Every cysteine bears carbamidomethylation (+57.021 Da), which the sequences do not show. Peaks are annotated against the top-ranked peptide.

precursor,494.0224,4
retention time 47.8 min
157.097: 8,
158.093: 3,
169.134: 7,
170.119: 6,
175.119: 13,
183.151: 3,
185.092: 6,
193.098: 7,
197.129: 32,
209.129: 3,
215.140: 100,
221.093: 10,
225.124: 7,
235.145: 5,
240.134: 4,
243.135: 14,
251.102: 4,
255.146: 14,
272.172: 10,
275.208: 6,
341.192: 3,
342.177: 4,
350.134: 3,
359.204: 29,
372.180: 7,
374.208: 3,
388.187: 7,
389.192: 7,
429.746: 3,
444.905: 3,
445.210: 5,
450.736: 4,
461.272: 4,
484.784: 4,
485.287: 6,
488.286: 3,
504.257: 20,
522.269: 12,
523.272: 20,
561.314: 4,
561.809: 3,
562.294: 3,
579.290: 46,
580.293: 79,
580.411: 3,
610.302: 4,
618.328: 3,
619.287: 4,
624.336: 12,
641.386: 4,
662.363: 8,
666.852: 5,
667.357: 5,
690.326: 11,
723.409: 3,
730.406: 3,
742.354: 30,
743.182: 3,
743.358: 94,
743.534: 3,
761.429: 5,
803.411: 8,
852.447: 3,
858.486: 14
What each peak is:
- y2, 275.208
- b3-NH3, 374.208
- y11+++, 444.905
- y4, 461.272
- b9++, 561.314
- y10++, 618.328
- y5, 624.336
- b5, 641.386
- y11++, 666.852
- y11++ 13C, 667.357
- y6, 723.409
- y7, 852.447
ID: KYVLHPVFHEVYGEKK, probability 90%
Theoretical neutral mass: 1972.0571 Da
Explained intensity: 7%
Cleavages seen: 7 of 15
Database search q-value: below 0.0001
Protein match: Transferrin (692564, O97158)
Location: 436-451

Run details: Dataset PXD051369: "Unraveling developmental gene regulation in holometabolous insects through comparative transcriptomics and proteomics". The sample analysed here came from Bombyx mori. The sample: material: whole animal; time: pupa, day 3 post-pupation; stage: pupa. Protease for the digest: trypsin. Instrument: Orbitrap Exploris 480; fragmentation: HCD.